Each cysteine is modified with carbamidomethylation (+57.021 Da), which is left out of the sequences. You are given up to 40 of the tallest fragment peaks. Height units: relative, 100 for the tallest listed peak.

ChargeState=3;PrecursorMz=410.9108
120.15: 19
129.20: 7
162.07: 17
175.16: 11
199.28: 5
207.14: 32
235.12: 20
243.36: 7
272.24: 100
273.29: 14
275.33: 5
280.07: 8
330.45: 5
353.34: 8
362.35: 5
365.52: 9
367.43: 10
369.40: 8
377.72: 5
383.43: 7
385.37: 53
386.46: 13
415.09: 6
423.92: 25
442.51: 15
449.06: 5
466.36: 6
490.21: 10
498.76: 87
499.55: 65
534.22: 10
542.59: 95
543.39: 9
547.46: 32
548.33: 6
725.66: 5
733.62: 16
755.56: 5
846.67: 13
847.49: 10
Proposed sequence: FSLKQELIPR
ID confidence: 99%
Modified residues: none
Calculated mass: 1229.7132 Da
Mass error: -2.1 ppm
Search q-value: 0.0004
Ions assigned: 120.15 = immonium F, 175.16 = y(1), 207.14 = a(2), 235.12 = b(2), 272.24 = y(2), 367.43 = b(6)^2+ or y(3)-H2O, 369.40 = y(6)-H2O^2+, 385.37 = y(3), 386.46 = y(3) iso1, 423.92 = b(7)^2+, 442.51 = y(7)^2+, 498.76 = y(8)^2+ or y(4), 542.59 = y(9)^2+, 733.62 = b(6), 755.56 = y(6), 846.67 = b(7)

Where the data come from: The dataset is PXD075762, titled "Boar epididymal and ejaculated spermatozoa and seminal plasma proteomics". Sampled organism(s): Sus scrofa domesticus. Sample conditions: strain: Pietrain; material: epididymal spermatozoa; health: mature fertile; fraction: gel band 17; extract: SDS extraction, SDS-PAGE in-gel tryptic digest. Cleavage enzyme: trypsin. Acquisition: CID on LTQ Orbitrap Velos. Low-resolution MS/MS; allow 0.5 m/z on fragment masses.